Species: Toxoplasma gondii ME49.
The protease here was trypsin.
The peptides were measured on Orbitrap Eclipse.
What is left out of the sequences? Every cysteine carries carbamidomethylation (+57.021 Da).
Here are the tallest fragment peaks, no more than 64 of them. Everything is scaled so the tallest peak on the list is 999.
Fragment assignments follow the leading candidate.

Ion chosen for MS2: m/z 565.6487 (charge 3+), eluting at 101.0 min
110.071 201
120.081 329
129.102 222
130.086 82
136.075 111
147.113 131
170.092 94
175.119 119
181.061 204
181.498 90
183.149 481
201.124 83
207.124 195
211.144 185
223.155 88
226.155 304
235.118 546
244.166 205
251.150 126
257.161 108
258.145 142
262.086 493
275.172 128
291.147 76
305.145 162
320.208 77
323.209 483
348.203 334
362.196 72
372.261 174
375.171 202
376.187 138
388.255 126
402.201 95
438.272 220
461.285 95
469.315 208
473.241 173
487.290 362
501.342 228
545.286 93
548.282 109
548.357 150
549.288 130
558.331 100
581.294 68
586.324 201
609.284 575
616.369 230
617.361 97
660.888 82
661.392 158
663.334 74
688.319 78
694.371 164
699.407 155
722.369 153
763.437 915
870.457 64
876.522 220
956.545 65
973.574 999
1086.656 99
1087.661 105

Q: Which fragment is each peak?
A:
- 147.11: y1 +K
- 275.17: y2 +Q
- 388.26: y3 +L
- 501.34: y4 +L
- 616.37: y5 +D
- 763.44: y6 +F
- 876.52: y7 +I
- 973.57: y8 +P
- 487.29: y8++
- 1086.66: y9 +I
- 660.89: y11++ +PH
- 262.09: b2 +NM(ox)
- 375.17: b3 +I
- 609.28: b5 +PH
- 305.15: b5++
- 722.37: b6 +I
- 129.10: y1-H2O
- 130.09: y1-NH3
- 257.16: y2-H2O
- 258.15: y2-NH3
- 956.55: y8-NH3
- 545.29: b5-CH4SO
- 694.37: a6
- 183.15: int IP-CO
- 207.12: int PH-CO
- 211.14: int IP
- 223.16: int HI-CO
- 235.12: int PH
- 251.15: int HI
- 348.20: int IPH
- 376.19: int IFD
- 461.29: int IPHI
- 473.24: int PIFD
- 586.32: int PIFDL
- 699.41: int PIFDLL
- 110.07: imm H
- 120.08: imm F
- 1087.66: y9 isotope

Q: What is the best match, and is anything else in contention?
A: NM(ox)IPHIPIFDLLQK
Est. probability: 99%

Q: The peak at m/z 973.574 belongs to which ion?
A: The signal at m/z 973.574 is annotated y8: the last 8 residues (PIFDLLQK), charge 1+.